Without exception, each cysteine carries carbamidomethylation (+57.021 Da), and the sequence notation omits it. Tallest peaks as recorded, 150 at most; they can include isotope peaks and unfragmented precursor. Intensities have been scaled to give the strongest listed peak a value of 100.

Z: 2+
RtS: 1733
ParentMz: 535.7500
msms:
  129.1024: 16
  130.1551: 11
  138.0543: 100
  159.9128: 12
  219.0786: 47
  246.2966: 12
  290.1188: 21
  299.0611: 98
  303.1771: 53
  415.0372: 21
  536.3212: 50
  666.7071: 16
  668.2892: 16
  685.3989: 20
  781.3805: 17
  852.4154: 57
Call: AM(+15.99)ALSYDQR (99%)
Modified residues: oxidation on M2
Molecular formula: C44H71N13O16S
Calculated mass: 1069.4862 Da
Precursor error: -0.7 ppm
Explained intensity: 37%
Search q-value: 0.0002
Organism: Homo sapiens
Precursor neutral mass: 1069.485 Da
Assigned peaks:
219.0786  b2
290.1188  b3
303.1771  y2
668.2892  y5
781.3805  y6
852.4154  y7

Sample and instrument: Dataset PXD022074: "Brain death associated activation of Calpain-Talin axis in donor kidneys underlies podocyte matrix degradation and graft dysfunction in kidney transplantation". The sample comes from Homo sapiens. Recorded for this sample: run type: fraction series; material: kidney cortex biopsy, pooled; fraction: gel slice 03. The peptides result from digestion with trypsin. Instrument: Q Exactive HF.